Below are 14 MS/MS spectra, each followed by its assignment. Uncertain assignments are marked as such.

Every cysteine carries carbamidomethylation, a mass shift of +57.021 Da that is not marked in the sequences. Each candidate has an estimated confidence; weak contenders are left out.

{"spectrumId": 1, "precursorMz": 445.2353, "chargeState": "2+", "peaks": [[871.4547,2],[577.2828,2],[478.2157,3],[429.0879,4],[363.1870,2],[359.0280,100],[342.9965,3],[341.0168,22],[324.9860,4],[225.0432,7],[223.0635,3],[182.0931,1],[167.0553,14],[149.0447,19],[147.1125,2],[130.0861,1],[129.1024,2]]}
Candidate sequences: {"QALVDSEK": "90%"}
Mass error: +0.9 ppm
Annotated peaks:
478.2157,y4
577.2828,y5
147.1125,y1
129.1024,y1-H2O
363.1870,y3
182.0931,b2-H2O
130.0861,y1-NH3

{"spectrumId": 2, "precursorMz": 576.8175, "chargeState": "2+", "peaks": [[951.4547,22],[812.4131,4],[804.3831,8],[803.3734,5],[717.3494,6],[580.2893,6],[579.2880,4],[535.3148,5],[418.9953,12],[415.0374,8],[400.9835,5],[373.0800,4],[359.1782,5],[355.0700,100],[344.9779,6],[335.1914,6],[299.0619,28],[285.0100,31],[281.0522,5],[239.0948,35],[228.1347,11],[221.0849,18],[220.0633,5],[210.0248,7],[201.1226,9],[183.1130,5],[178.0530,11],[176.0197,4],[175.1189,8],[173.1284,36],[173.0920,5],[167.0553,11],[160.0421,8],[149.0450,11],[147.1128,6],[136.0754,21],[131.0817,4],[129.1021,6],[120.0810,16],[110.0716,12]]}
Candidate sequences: {"LNLNYTVTSK": "90%"}
Mass error: +1.6 ppm
Annotated peaks:
136.0754,Imm-Y
228.1347,b2
335.1914,y3
129.1021,y1-H2O
147.1128,y1
535.3148,y5
812.4131,y7

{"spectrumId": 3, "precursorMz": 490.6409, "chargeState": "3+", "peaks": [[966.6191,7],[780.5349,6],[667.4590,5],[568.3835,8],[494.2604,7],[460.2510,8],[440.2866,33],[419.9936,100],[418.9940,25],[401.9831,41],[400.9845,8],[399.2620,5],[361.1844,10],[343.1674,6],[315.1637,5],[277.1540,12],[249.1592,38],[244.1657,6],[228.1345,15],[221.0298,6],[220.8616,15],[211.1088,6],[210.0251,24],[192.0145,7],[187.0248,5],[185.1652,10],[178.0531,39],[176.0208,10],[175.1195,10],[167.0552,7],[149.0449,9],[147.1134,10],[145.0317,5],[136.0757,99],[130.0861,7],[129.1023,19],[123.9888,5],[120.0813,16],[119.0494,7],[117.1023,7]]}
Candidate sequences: {"YLVQSVLVKPPVK": "99%"}
Mass error: -0.6 ppm
Annotated peaks:
136.0757,Imm-Y
249.1592,a2
440.2866,y4
129.1023,y1-H2O
277.1540,b2
147.1134,y1
568.3835,y5
966.6191,y9
130.0861,y1-NH3
780.5349,y7
399.2620,int SVLV
667.4590,y6
315.1637,int VQS

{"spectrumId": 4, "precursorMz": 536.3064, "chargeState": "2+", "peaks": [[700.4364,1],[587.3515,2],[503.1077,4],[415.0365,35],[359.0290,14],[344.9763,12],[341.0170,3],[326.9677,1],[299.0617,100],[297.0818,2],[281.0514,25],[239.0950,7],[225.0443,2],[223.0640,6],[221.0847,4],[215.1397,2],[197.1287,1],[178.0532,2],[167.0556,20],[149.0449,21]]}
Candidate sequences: {"ELEIADLLR": "90%"}
Mass error: +1.0 ppm
Annotated peaks:
587.3515,y5
215.1397,a2
700.4364,y6

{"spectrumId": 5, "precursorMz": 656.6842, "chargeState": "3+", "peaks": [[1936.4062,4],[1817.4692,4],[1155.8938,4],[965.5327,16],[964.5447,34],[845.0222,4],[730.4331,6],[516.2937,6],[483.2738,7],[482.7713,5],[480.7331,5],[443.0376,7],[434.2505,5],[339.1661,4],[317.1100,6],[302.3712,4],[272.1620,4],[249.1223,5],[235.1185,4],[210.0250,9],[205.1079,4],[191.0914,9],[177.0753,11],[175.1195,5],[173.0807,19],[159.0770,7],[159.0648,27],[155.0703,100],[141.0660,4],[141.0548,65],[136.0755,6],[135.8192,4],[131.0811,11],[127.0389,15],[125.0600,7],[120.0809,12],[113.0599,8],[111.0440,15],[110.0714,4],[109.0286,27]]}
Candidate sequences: {"ASGGDVGLTFVPHLTPMIR": "90%"}
Mass error: +0.5 ppm
Annotated peaks:
964.5447,y8
120.0809,Imm-F
131.0811,a2
159.0770,b2
516.2937,y4
730.4331,y6
175.1195,y1
434.2505,y7^2
482.7713,y8^2
141.0660,b2-H2O
110.0714,Imm-H

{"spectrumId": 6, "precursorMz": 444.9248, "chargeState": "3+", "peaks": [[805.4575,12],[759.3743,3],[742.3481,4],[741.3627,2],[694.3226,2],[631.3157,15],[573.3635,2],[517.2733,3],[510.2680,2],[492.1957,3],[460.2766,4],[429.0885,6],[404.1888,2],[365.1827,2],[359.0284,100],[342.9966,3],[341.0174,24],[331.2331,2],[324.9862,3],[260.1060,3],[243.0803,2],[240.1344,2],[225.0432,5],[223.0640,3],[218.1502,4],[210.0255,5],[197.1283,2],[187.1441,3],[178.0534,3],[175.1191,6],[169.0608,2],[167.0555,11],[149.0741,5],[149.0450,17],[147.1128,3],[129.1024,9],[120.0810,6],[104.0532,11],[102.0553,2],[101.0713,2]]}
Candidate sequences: {"ITGQKPVVTYAR": "90%"}
Mass error: -2.7 ppm
Annotated peaks:
805.4575,y7
175.1191,y1
187.1441,a2
510.2680,y4
101.0713,Imm-Q
197.1283,b2-H2O

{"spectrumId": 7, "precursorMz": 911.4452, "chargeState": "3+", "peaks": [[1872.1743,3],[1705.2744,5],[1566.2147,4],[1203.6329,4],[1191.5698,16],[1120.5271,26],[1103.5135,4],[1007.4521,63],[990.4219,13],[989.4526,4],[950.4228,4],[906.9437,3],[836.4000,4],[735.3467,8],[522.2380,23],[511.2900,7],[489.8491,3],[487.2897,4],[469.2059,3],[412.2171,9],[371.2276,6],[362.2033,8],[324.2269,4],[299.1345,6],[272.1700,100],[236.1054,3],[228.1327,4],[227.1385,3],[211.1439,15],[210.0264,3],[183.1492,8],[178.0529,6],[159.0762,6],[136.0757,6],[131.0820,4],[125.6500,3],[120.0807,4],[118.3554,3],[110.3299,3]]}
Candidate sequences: {"SAIVSAFYTGTSENLAIGNTNVCNTK": "90%"}
Mass error: +0.5 ppm
Annotated peaks:
1007.4521,y9
1120.5271,y10
522.2380,y4
1191.5698,y11
990.4219,y9-NH3
735.3467,y6
362.2033,y3
511.2900,b6-H2O
159.0762,b2
136.0757,Imm-Y
371.2276,b4
950.4228,y8
1103.5135,y10-NH3
120.0807,Imm-F
131.0820,a2
836.4000,y7
989.4526,y9-H2O
228.1327,int NL
469.2059,int SAFY

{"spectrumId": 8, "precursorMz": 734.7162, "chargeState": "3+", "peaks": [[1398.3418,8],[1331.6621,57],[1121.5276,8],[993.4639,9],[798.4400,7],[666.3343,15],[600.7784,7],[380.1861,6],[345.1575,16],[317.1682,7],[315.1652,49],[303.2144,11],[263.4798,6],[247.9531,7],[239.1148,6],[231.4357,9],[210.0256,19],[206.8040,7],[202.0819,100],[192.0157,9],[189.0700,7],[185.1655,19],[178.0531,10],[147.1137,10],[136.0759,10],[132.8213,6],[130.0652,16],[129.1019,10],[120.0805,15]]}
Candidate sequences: {"SNLVGMGVLPLQFENGQDRK": "90%"}
Mass error: +0.2 ppm
Annotated peaks:
202.0819,b2
1331.6621,y11
315.1652,b3
345.1575,int VGMG
120.0805,Imm-F
666.3343,y11^2
303.2144,y2
129.1019,y1-H2O
147.1137,y1
993.4639,y8
1121.5276,y9
189.0700,int GM

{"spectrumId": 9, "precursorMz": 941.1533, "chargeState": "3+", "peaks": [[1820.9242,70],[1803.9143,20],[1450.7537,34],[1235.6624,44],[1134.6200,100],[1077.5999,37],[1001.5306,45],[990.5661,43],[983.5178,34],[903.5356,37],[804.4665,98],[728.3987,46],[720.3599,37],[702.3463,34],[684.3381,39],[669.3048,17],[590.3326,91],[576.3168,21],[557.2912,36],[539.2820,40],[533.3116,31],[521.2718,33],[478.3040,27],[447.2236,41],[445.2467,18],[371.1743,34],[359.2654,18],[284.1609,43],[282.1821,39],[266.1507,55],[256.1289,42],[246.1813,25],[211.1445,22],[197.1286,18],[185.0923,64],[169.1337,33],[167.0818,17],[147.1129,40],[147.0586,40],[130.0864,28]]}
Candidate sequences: {"TTAPSVYPLVPVCGGTTGSSVTLGCLVK": "50%", "TTAPSVYPLVPGCSGTSGSLVTLGCLVK": "10%"}
More than one peptide fits the precursor and some of the fragments.
Annotated peaks (top candidate):
185.0923,b2-H2O
266.1507,int PSV-H2O
284.1609,int PSV
256.1289,b3-H2O
447.2236,int PSVY
147.1129,y1
539.2820,b6-H2O
720.3599,b7
557.2912,b6
702.3463,b7-H2O
130.0864,y1-NH3
246.1813,y2
576.3168,y5
359.2654,y3

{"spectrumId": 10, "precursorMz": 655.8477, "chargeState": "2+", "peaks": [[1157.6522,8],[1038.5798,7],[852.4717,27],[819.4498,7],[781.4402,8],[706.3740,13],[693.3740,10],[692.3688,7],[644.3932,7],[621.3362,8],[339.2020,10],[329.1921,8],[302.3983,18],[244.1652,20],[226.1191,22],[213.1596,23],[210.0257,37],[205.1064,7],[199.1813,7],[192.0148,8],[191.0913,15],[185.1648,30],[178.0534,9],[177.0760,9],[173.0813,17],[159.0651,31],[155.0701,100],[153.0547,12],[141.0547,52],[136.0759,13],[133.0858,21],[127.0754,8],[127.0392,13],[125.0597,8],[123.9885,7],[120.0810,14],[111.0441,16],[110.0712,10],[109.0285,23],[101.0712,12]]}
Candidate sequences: {"SGQSVAALAGFFR": "90%"}
Mass error: +2.3 ppm
Annotated peaks:
852.4717,y8
120.0810,Imm-F
101.0712,Imm-Q
693.3740,y6-NH3
781.4402,y7
1038.5798,y10

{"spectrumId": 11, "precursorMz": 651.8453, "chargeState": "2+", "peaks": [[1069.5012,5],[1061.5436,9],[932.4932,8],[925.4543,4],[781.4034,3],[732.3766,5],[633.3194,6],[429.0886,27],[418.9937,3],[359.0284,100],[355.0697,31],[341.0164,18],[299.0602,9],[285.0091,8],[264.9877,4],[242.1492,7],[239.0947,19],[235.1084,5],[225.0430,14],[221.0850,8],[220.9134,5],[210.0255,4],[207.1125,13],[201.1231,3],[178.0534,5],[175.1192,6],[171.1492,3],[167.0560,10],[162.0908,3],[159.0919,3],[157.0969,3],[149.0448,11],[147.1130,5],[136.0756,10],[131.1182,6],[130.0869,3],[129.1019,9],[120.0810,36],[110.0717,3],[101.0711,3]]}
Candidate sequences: {"IQESLVNCLAR": "90%"}
Mass error: -0.1 ppm
Annotated peaks:
1061.5436,y9
932.4932,y8
242.1492,b2
633.3194,y5
175.1192,y1
732.3766,y6
101.0711,Imm-Q

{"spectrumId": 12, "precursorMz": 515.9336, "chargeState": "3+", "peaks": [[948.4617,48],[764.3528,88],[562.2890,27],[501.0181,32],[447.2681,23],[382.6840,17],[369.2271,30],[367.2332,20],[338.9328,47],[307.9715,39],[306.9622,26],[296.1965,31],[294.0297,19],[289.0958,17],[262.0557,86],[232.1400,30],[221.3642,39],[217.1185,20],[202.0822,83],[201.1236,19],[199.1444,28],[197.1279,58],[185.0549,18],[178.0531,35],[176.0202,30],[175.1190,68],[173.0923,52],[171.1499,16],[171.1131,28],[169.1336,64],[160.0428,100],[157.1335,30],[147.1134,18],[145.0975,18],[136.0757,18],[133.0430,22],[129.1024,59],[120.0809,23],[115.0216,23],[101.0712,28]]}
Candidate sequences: {"SNTPVVAISDDGSKR": "90%"}
Mass error: -0.3 ppm
Annotated peaks:
764.3528,y7
202.0822,b2
175.1190,y1
948.4617,y9
296.1965,int PVV
562.2890,y5
447.2681,y4
367.2332,int PVVA
185.0549,b2-NH3
382.6840,y7^2

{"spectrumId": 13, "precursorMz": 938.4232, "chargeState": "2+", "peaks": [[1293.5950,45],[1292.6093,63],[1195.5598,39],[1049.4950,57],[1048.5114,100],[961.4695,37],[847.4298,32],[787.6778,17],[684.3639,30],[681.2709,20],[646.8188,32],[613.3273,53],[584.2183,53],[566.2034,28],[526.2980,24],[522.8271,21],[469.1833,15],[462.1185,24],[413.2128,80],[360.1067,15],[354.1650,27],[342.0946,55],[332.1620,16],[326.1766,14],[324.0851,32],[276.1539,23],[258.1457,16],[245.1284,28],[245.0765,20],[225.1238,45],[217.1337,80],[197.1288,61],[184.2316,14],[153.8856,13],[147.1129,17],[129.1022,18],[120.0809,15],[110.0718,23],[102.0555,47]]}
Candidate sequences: {"(-17.03)-QLEDDPFSNYASLHEK": "99%"}
Mass error: -0.2 ppm
Annotated peaks:
1048.5114,y9
217.1337,int PF-CO
413.2128,y3
1292.6093,y11
197.1288,a2
584.2183,b5
613.3273,y5
102.0555,Imm-E
225.1238,b2
1195.5598,y10
961.4695,y8
646.8188,y11^2
847.4298,y7
684.3639,y6
245.1284,int PF
566.2034,b5-H2O
354.1650,b3
526.2980,y4
276.1539,y2
110.0718,Imm-H
245.0765,int ED
681.2709,b6
129.1022,y1-H2O
147.1129,y1
258.1457,y2-H2O
332.1620,int PFS
120.0809,Imm-F

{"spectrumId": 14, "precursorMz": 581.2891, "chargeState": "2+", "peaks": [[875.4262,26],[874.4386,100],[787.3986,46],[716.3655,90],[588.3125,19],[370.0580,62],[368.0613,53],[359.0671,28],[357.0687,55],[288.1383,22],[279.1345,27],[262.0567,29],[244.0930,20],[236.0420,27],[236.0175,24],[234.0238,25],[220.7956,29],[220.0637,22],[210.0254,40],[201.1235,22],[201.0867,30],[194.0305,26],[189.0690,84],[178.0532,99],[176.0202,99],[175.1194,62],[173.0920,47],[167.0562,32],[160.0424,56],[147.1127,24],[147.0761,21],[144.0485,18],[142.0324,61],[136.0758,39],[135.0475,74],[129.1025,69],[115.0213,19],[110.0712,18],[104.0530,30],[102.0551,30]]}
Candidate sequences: {"MGVSAGANIGER": "99%"}
Mass error: +2.4 ppm
Annotated peaks:
874.4386,y9
716.3655,y7
189.0690,b2
175.1194,y1
787.3986,y8
102.0551,Imm-E
104.0530,Imm-M
288.1383,b3
588.3125,y5

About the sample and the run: The digesting enzyme was trypsin. Tandem mass spectra were obtained on Orbitrap Fusion. The software merged each recognised isotope cluster into one peak at charge 1.